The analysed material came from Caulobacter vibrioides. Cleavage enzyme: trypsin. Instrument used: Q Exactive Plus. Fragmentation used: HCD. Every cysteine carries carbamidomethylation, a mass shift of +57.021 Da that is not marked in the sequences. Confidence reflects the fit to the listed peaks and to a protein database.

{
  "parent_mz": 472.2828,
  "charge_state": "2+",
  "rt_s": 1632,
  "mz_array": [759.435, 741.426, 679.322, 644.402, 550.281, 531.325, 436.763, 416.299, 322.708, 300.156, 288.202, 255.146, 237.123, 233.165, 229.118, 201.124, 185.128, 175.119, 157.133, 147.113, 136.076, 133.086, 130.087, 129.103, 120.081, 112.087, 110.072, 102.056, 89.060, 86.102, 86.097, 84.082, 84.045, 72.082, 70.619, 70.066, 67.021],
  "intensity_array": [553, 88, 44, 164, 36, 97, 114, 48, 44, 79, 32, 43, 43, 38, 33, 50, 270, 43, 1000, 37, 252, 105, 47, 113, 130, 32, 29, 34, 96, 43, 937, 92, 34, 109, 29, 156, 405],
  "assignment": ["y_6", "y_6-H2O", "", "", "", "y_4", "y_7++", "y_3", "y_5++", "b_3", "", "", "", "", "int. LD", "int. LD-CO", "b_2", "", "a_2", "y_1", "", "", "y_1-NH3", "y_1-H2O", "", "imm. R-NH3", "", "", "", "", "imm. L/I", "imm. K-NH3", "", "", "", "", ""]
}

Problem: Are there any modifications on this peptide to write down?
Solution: No reportable modification.

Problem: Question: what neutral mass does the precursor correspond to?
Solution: The m/z less the proton mass (1.00728), all multiplied by 2, is 942.551 Da.

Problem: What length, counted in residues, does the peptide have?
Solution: It contains 8 residues.

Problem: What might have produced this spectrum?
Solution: ALDLDRLK
Chance of being right: 99%

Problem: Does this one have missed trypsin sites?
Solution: Missed sites: 1, after R6.

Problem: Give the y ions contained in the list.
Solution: y1, y3, y4, y5, y6 and y7.

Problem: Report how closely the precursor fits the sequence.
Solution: Using the theoretical m/z of 472.2822, one obtains an error of +1.3 ppm.